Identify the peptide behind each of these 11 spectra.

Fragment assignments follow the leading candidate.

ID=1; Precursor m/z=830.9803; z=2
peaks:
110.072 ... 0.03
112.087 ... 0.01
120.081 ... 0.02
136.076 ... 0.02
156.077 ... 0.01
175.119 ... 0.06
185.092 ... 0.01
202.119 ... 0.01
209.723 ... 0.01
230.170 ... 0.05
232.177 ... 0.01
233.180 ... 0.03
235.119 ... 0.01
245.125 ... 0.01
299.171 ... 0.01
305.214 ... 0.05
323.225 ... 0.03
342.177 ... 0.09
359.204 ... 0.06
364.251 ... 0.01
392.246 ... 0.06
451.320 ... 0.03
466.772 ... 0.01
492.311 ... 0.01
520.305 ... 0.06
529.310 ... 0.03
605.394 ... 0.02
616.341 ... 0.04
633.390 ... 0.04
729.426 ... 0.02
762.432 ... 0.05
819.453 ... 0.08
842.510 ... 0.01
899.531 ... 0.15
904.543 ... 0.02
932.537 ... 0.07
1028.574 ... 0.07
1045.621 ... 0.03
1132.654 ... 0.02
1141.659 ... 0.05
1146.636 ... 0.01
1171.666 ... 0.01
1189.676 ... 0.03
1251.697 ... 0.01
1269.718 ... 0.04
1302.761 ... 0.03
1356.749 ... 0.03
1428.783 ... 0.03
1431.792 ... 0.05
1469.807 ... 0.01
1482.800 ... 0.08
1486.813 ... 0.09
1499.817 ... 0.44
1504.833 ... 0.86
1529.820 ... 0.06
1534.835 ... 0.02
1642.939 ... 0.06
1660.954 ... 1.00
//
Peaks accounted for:
| m/z | ion |
|---|---|
| 1660.95 | precursor |
| 899.53 | y9 |
| 342.18 | y3-17 |
| 819.45 | b5 |
| 932.54 | b6 |
| 1028.57 | y10 |
| 175.12 | y1 |
| 520.31 | b2 |
| 359.20 | y3 |
| 392.25 | b1 |
| 1141.66 | y11 |
| 305.21 | whole tag |
| 762.43 | b4 |
| 1269.72 | y12 |
| 633.39 | b3 |
| 616.34 | y6 |
| 1045.62 | b7 |
| 529.31 | y5 |
| 1302.76 | b10 |
| 1189.68 | b9 |
| 729.43 | y7 |
| 904.54 | a6 |
| 605.39 | a3 |
| 1132.65 | b8 |
| 492.31 | a2 |
| 1251.70 | y12-18 |
| 112.09 | imm(R-17) |
| 1469.81 | b12-17 |
| 1171.67 | b9-18 |
| 364.25 | a1 |
| 245.13 | y2-17 |
| 842.51 | y8 |
Proposed peptide: [TMTpro]-SQIEGLISGLPSR
Confidence: 99%
Bond coverage: 11 of 12
Neutral mass: 1659.946 Da

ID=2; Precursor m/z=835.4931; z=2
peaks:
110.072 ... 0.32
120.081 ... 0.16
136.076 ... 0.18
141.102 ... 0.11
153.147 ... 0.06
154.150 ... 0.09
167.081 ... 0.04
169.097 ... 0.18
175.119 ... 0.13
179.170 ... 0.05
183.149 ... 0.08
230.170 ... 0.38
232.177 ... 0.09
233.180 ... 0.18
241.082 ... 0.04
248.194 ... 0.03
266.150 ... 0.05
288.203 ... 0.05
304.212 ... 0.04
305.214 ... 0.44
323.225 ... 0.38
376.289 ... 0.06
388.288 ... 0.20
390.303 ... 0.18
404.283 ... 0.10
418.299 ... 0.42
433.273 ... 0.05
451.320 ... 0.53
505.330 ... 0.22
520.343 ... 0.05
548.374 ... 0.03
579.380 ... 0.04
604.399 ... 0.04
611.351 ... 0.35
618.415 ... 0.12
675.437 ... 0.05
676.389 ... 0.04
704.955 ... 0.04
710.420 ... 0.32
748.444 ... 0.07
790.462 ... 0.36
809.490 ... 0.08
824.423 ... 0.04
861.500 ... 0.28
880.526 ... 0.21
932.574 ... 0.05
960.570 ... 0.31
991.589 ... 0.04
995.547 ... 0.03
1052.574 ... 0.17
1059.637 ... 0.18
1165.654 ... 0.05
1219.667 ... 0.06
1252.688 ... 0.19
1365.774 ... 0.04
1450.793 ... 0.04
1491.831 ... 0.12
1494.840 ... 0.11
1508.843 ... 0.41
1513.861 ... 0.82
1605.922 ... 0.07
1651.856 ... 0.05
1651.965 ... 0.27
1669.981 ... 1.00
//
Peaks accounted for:
| m/z | ion |
|---|---|
| 1669.98 | precursor |
| 451.32 | y1 |
| 305.21 | whole tag |
| 418.30 | b1 |
| 790.46 | b5 |
| 611.35 | y2 |
| 710.42 | y3 |
| 960.57 | b7 |
| 861.50 | b6 |
| 505.33 | b2 |
| 880.53 | y5 |
| 1252.69 | y9 |
| 1059.64 | b8 |
| 390.30 | a1 |
| 1052.57 | y7 |
| 618.42 | b3 |
| 809.49 | y4 |
| 1219.67 | b9 |
| 675.44 | b4 |
| 932.57 | a7 |
| 1165.65 | y8 |
| 995.55 | y6 |
Proposed peptide: [TMTpro]-LSLGDAVVC[Carbamidomethyl]K[TMTpro]
Confidence: 99%
Bond coverage: 9 of 9
Neutral mass: 1668.972 Da

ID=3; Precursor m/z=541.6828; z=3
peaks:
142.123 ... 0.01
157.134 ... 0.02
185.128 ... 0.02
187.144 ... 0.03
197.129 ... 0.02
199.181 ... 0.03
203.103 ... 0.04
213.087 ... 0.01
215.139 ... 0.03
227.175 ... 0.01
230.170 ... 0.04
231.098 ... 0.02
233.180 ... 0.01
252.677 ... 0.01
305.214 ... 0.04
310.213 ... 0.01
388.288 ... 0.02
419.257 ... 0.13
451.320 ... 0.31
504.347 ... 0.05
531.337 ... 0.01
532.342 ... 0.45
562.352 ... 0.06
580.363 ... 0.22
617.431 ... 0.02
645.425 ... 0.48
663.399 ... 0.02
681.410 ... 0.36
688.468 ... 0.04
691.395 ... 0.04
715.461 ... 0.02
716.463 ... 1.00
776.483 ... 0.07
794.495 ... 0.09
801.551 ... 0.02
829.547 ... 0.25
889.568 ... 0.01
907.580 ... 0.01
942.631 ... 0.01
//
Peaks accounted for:
| m/z | ion |
|---|---|
| 716.46 | b4 |
| 645.43 | b3 |
| 532.34 | b2 |
| 681.41 | y3 |
| 451.32 | y1 |
| 829.55 | b5 |
| 580.36 | y2 |
| 419.26 | b1 |
| 794.50 | y4 |
| 776.48 | y4-18 |
| 562.35 | y2-18 |
| 504.35 | a2 |
| 203.10 | int TE-28 |
| 305.21 | whole tag |
| 688.47 | a4 |
| 215.14 | int LT |
| 187.14 | int LT-28 |
| 199.18 | int IL-28 |
| 231.10 | int TE |
| 801.55 | a5 |
| 157.13 | int LA-28 |
| 197.13 | int LT-18 |
| 185.13 | int LA |
| 617.43 | a3 |
| 663.40 | y3-18 |
| 889.57 | y5-18 |
| 213.09 | int TE-18 |
| 942.63 | b6 |
| 227.18 | int IL |
| 907.58 | y5 |
Proposed peptide: [TMTpro]-NILAILTEK[TMTpro]
Confidence: 99%
Bond coverage: 8 of 8
Neutral mass: 1622.027 Da

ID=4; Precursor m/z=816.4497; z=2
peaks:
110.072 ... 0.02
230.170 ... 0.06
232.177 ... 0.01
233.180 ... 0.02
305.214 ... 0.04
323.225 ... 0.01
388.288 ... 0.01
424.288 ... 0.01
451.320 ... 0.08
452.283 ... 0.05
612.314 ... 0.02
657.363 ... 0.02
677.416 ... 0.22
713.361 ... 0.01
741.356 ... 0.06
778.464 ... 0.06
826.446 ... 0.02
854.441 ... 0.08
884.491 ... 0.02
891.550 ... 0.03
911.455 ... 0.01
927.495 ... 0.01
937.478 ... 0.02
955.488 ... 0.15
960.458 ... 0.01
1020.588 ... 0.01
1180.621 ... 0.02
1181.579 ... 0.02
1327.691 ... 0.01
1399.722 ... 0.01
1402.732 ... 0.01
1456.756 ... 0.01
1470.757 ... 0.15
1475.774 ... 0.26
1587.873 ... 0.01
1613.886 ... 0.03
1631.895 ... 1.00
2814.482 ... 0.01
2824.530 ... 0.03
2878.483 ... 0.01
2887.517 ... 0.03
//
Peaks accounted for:
| m/z | ion |
|---|---|
| 1631.90 | precursor |
| 677.42 | y3 |
| 955.49 | b5 |
| 854.44 | b4 |
| 451.32 | y1 |
| 778.46 | y4 |
| 741.36 | b3 |
| 452.28 | b1 |
| 305.21 | whole tag |
| 891.55 | y5 |
| 1180.62 | y7 |
| 1181.58 | b7 |
| 612.31 | b2 |
| 937.48 | b5-18 |
| 826.45 | a4 |
| 424.29 | a1 |
| 927.50 | a5 |
| 1020.59 | y6 |
| 713.36 | a3 |
Proposed peptide: [TMTpro]-FC[Carbamidomethyl]ELTPEK[TMTpro]
Confidence: 99%
Bond coverage: 6 of 7
Neutral mass: 1630.885 Da

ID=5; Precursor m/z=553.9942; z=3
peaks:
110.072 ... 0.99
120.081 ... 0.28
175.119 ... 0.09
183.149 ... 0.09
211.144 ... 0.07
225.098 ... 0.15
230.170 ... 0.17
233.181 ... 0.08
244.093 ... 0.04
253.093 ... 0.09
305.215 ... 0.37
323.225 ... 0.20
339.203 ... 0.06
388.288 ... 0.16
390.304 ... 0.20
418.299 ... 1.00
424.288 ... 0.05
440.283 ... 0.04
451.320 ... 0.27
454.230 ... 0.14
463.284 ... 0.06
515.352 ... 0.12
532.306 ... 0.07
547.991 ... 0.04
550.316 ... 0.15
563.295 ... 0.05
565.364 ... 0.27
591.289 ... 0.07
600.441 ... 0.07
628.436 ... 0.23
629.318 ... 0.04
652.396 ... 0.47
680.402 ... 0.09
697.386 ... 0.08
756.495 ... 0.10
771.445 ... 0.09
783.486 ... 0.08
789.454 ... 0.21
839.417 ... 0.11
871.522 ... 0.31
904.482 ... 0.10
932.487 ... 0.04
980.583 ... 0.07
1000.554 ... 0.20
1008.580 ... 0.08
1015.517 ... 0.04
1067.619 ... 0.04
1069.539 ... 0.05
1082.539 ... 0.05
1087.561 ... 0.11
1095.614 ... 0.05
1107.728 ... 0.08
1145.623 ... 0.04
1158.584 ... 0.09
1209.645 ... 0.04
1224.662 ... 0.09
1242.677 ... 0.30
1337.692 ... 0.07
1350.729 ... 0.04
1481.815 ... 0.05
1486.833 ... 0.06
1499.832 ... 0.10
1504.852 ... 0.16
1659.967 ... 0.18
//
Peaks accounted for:
| m/z | ion |
|---|---|
| 418.30 | b1 |
| 110.07 | imm(H) |
| 652.40 | y3 |
| 305.22 | whole tag |
| 871.52 | b5 |
| 1242.68 | y8 |
| 565.36 | y2 |
| 451.32 | y1 |
| 628.44 | b3 |
| 789.45 | y4 |
| 390.30 | a1 |
| 1659.97 | precursor |
| 225.10 | int HS |
| 454.23 | int PLQD |
| 515.35 | b2 |
| 904.48 | y5 |
| 756.50 | b4 |
| 1224.66 | y8-18 |
| 771.45 | y4-18 |
| 253.09 | int DH |
| 183.15 | int PL-28 |
| 1008.58 | b6 |
| 980.58 | a6 |
| 600.44 | a3 |
| 211.14 | int PL |
| 591.29 | int PLQDH |
| 339.20 | int PLQ |
| 1095.61 | b7 |
| 1145.62 | y7 |
| 1209.65 | b8 |
| 1015.52 | y6-17 |
| 244.09 | int QD |
| 547.99 | precursor-18^3 |
| 1067.62 | a7 |
Proposed peptide: [TMTpro]-LPLQDHSNK[TMTpro]
Confidence: 99%
Bond coverage: 8 of 8
Neutral mass: 1658.961 Da

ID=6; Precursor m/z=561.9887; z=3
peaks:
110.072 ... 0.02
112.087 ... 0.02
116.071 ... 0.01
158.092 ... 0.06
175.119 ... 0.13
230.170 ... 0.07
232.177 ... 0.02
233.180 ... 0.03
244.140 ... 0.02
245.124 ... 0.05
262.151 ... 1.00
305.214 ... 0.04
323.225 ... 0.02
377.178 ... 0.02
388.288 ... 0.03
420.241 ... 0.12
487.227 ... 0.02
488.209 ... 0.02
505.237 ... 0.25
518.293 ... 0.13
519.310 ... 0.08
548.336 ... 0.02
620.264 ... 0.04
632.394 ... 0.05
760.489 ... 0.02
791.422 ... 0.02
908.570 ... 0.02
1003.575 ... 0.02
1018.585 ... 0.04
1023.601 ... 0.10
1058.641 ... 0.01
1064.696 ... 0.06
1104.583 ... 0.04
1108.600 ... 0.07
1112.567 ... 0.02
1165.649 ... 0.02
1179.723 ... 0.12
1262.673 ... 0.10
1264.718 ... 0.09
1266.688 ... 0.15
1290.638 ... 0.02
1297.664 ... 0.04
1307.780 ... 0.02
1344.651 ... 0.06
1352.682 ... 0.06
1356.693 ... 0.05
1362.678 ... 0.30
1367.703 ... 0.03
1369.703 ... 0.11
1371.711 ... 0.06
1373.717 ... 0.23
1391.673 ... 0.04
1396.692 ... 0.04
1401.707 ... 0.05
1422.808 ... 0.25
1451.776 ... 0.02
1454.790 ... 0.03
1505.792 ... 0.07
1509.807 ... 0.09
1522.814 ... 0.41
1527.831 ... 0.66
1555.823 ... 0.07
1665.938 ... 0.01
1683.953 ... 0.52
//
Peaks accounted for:
| m/z | ion |
|---|---|
| 262.15 | y2 |
| 1683.95 | precursor |
| 1422.81 | b7 |
| 505.24 | y4 |
| 175.12 | y1 |
| 1179.72 | b5 |
| 420.24 | b1 |
| 1264.72 | y8 |
| 519.31 | b2 |
| 158.09 | y1-17 |
| 1064.70 | b4 |
| 245.12 | y2-17 |
| 632.39 | b3 |
| 305.21 | whole tag |
| 620.26 | y5 |
| 112.09 | imm(R-17) |
| 791.42 | int K[TMTpro]DQD |
| 1307.78 | b6 |
| 488.21 | y4-17 |
| 244.14 | y2-18 |
| 1165.65 | y7 |
| 487.23 | y4-18 |
| 760.49 | int VLK[TMTpro]D |
| 377.18 | y3 |
Proposed peptide: [TMTpro]-DVLK[TMTpro]DQDSR
Confidence: 99%
Bond coverage: 8 of 8
Neutral mass: 1682.944 Da

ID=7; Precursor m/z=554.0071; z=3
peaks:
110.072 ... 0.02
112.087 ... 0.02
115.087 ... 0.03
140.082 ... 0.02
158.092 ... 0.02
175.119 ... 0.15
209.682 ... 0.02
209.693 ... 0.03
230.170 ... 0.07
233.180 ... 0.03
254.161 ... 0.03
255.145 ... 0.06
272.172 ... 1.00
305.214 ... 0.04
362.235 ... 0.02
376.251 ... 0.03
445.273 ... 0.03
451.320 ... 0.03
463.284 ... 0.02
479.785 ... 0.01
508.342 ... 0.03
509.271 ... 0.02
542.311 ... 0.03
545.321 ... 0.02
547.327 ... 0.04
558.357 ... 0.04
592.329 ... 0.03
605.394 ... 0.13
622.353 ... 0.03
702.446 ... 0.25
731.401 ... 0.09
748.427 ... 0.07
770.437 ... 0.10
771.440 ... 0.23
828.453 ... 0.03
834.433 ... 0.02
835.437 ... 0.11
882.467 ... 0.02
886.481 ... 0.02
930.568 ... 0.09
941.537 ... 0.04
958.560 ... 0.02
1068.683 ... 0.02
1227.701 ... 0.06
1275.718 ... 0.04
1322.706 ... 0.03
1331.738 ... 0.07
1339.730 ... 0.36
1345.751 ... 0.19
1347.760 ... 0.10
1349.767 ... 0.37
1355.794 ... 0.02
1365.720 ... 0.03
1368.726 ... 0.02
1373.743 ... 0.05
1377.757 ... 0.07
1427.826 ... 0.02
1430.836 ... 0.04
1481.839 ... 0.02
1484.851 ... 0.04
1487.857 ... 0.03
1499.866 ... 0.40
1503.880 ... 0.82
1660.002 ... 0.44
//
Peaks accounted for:
| m/z | ion |
|---|---|
| 1660.00 | precursor |
| 702.45 | y4 |
| 605.39 | y3 |
| 930.57 | a6 |
| 731.40 | b4-17 |
| 748.43 | b4 |
| 305.21 | whole tag |
| 941.54 | b6-17 |
| 376.25 | b1 |
| 828.45 | b5-17 |
| 451.32 | y1 |
| 592.33 | b3 |
| 445.27 | b2-18 |
| 508.34 | y2 |
| 958.56 | b6 |
| 1068.68 | y7 |
| 112.09 | imm(R-17) |
| 463.28 | b2 |
| 479.79 | b6^2 |
Proposed peptide: [TMTpro]-ASERPLPPGK[TMTpro]
Confidence: 90%
Bond coverage: 8 of 9
Neutral mass: 1658.999 Da

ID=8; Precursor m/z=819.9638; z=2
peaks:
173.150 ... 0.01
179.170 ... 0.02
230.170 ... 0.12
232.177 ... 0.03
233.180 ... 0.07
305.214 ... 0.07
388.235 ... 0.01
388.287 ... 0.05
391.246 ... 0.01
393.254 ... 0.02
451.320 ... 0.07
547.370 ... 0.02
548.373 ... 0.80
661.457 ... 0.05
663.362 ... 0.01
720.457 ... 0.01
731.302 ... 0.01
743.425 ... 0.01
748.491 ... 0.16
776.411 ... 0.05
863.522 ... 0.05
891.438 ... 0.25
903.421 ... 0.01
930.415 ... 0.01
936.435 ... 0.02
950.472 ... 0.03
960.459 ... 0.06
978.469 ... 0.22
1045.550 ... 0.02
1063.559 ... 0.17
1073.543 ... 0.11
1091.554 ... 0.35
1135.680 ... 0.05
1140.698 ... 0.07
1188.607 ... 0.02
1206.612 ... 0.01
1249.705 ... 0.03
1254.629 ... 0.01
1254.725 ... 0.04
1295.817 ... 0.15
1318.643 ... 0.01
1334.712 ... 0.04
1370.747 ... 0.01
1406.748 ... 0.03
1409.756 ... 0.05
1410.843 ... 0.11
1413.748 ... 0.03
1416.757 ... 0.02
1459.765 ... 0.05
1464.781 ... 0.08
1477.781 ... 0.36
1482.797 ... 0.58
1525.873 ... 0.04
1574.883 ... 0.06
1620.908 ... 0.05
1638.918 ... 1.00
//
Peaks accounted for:
| m/z | ion |
|---|---|
| 1638.92 | precursor |
| 548.37 | y2 |
| 1091.55 | b7 |
| 891.44 | b5 |
| 978.47 | b6 |
| 1063.56 | a7 |
| 748.49 | y4 |
| 1295.82 | y6 |
| 1410.84 | y7 |
| 1073.54 | b7-18 |
| 451.32 | y1 |
| 305.21 | whole tag |
| 960.46 | b6-18 |
| 776.41 | b4 |
| 661.46 | y3 |
| 863.52 | y5 |
| 1525.87 | y8 |
| 950.47 | a6 |
| 1188.61 | b8 |
| 663.36 | int DDK[TMTpro] |
Proposed peptide: [Acetyl]-ADDK[TMTpro]DSLPK[TMTpro]
Confidence: 99%
Bond coverage: 8 of 8
Neutral mass: 1637.913 Da

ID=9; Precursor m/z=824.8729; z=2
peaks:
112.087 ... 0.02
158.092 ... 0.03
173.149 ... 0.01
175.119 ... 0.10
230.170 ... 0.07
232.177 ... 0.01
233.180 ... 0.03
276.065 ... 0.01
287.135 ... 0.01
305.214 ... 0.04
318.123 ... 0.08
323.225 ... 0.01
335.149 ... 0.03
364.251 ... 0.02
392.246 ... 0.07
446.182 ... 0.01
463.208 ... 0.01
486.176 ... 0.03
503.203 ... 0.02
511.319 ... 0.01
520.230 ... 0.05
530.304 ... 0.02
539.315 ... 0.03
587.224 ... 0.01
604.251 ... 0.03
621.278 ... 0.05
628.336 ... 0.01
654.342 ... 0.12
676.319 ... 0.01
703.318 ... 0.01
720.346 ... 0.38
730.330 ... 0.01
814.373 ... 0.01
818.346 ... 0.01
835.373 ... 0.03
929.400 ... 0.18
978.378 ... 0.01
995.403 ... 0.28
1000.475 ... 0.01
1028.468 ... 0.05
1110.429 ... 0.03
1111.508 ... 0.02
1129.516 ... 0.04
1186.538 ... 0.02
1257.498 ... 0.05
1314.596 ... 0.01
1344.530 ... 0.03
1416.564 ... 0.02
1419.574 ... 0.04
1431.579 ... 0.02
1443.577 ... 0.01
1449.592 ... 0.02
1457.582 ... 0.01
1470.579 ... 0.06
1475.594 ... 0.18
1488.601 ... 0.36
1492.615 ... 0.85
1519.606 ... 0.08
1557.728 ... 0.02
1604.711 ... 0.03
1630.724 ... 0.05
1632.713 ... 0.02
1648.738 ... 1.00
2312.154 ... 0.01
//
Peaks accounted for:
| m/z | ion |
|---|---|
| 1648.74 | precursor |
| 720.35 | y6 |
| 995.40 | y8 |
| 929.40 | b5 |
| 654.34 | b3 |
| 175.12 | y1 |
| 318.12 | y2-17 |
| 392.25 | b1 |
| 1257.50 | y10 |
| 621.28 | y5 |
| 1028.47 | b6 |
| 520.23 | y4 |
| 305.21 | whole tag |
| 1129.52 | b7 |
| 1110.43 | y9 |
| 335.15 | y2 |
| 158.09 | y1-17 |
| 604.25 | y5-17 |
| 539.32 | b2 |
| 835.37 | y7 |
| 503.20 | y4-17 |
| 112.09 | imm(R-17) |
| 364.25 | a1 |
| 1186.54 | b8 |
| 1111.51 | b7-18 |
| 814.37 | b4 |
| 703.32 | y6-17 |
| 1314.60 | b9 |
| 978.38 | y8-17 |
| 287.14 | int TGQ |
| 1000.48 | a6 |
| 818.35 | y7-17 |
| 446.18 | y3-17 |
| 463.21 | y3 |
| 511.32 | a2 |
Proposed peptide: [TMTpro]-SFDC[Carbamidomethyl]DVTGQC[Carbamidomethyl]R
Confidence: 99%
Bond coverage: 10 of 10
Neutral mass: 1647.731 Da

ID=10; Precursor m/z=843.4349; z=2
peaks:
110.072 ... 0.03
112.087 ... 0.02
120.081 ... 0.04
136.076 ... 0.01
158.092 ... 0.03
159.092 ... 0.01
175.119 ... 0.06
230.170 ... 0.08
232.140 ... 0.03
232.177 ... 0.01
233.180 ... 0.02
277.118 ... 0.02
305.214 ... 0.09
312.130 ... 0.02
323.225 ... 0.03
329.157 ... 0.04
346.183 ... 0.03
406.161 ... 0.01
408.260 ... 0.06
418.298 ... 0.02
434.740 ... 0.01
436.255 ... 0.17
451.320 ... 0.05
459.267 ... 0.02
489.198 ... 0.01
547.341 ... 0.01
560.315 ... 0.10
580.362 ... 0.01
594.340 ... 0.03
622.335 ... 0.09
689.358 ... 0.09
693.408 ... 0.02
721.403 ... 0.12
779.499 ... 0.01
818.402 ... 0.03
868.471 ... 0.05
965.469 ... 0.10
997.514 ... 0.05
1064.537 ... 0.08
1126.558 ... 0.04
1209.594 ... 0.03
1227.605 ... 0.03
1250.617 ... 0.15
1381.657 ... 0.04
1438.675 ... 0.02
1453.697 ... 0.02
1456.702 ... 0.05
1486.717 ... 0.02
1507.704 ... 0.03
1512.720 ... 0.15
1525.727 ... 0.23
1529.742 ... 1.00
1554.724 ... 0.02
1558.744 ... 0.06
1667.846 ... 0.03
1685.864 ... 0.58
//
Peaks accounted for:
| m/z | ion |
|---|---|
| 1685.86 | precursor |
| 436.26 | b1 |
| 1250.62 | y10 |
| 721.40 | b3 |
| 560.32 | y5 |
| 965.47 | y8 |
| 689.36 | y6 |
| 622.34 | b2 |
| 305.21 | whole tag |
| 1064.54 | y9 |
| 175.12 | y1 |
| 408.26 | a1 |
| 868.47 | b4 |
| 997.51 | b5 |
| 120.08 | imm(F) |
| 329.16 | y3-17 |
| 1126.56 | b6 |
| 818.40 | y7 |
| 1227.61 | b7 |
| 232.14 | y2 |
| 594.34 | a2 |
| 158.09 | y1-17 |
| 1209.59 | b7-18 |
| 346.18 | y3 |
| 112.09 | imm(R-17) |
| 459.27 | y4 |
| 693.41 | a3 |
| 406.16 | int FEE |
| 159.09 | imm(W) |
Proposed peptide: [TMTpro]-MWVFEETINGR
Confidence: 99%
Bond coverage: 10 of 10
Neutral mass: 1684.855 Da

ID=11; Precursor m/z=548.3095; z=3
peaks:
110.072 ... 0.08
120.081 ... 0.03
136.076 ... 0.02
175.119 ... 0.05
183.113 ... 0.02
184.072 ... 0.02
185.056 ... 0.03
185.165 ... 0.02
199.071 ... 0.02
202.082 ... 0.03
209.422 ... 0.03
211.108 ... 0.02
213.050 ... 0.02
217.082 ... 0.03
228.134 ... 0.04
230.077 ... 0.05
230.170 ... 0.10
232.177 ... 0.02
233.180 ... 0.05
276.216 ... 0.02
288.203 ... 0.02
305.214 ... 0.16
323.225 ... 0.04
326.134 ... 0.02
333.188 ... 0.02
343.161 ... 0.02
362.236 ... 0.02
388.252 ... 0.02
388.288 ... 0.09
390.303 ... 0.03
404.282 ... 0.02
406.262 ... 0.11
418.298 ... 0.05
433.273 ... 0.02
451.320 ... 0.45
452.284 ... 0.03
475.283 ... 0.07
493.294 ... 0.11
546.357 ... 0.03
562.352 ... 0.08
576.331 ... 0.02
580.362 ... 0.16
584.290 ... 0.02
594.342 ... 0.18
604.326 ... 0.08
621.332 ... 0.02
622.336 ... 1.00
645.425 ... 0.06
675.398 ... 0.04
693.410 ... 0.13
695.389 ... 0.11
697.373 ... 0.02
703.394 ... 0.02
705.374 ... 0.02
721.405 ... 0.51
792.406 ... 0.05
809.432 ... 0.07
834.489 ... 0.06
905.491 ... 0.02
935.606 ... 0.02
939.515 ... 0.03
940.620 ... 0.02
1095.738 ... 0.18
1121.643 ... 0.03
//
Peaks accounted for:
| m/z | ion |
|---|---|
| 622.34 | b3 |
| 721.41 | b4 |
| 451.32 | y1 |
| 594.34 | a3 |
| 305.21 | whole tag |
| 580.36 | y2 |
| 693.41 | a4 |
| 406.26 | b1 |
| 493.29 | b2 |
| 695.39 | y3 |
| 562.35 | y2-18 |
| 604.33 | b3-18 |
| 809.43 | y4 |
| 475.28 | b2-18 |
| 834.49 | b5 |
| 792.41 | y4-17 |
| 230.08 | int ND |
| 228.13 | int LN |
| 217.08 | int SE |
| 202.08 | int ND-28 |
| 703.39 | b4-18 |
| 199.07 | int SE-18 |
| 343.16 | int LND |
| 905.49 | y5-17 |
Proposed peptide: [TMTpro]-TSEVLNDEK[TMTpro]
Confidence: 99%
Bond coverage: 8 of 8
Neutral mass: 1641.907 Da

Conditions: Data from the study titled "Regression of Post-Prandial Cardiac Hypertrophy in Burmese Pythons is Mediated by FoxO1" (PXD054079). The sample is from Python bivittatus. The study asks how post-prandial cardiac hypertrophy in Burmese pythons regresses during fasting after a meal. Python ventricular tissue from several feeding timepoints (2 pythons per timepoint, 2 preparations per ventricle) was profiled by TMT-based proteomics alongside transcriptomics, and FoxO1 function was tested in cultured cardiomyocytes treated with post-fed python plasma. Digestion was done with trypsin. Spectrometer: Q Exactive HF-X. Fragment peaks have been charge-reduced to 1+ wherever their charge could be determined.